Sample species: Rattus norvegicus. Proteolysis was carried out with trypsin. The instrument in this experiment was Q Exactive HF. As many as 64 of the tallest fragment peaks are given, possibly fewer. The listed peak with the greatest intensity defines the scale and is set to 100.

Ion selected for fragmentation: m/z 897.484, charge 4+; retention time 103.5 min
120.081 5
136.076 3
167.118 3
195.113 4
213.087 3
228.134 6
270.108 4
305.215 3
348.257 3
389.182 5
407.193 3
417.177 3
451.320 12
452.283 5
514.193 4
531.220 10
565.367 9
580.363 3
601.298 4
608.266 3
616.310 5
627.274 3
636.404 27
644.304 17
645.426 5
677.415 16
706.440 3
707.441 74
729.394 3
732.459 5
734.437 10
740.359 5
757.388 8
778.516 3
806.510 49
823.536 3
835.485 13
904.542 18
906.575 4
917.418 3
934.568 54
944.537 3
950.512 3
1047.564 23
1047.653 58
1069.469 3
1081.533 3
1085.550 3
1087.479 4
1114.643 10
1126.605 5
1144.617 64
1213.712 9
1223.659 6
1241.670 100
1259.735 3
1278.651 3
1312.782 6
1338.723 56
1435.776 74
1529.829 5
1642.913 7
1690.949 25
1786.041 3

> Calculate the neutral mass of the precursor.
(m/z − 1.00728) × 4 = 3585.907 Da.

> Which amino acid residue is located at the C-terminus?
Lysine [K].

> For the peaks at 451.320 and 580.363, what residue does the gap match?
The step is 129.043; glutamate (E) has residue mass 129.043 and matches it.

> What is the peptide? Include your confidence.
* (tmtpro)-FLAAVQLPDGFNLLC(cam)STPPPPPDTGPEK(tmtpro) (confident, 99%)

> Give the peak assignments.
{"120.081": "F immonium", "167.118": "int(PP-CO)", "195.113": "int(PP)", "213.087": "int(PD)", "228.134": "int(VQ)", "270.108": "int(PDG)", "305.215": "cleaved tag", "407.193": "int(PPPD)", "417.177": "int(PDGF)", "451.320": "y1", "452.283": "b1", "531.220": "int(PDGFN)", "565.367": "b2", "580.363": "y2", "601.298": "int(PPPPPD)", "636.404": "b3", "644.304": "int(PDGFNL)", "677.415": "y3", "707.441": "b4", "734.437": "y4", "778.516": "a5", "806.510": "b5", "835.485": "y5", "906.575": "a6", "934.568": "b6", "950.512": "y6", "1047.564": "y7", "1047.653": "b7", "1126.605": "y8-H2O", "1144.617": "y8", "1223.659": "y9-H2O", "1241.670": "y9", "1259.735": "b9", "1338.723": "y10", "1435.776": "y11", "1690.949": "b13"}
Apparently also in the isolation window: (tmtpro)-NLISPDLGVVFLNVPENLK(tmtpro), 3+, precursor 897.20. Ions: b3 645.426, b4 732.459, y5 904.542, b6 944.537, b8 1114.643, b9 1213.712, b10 1312.782, b14 1786.041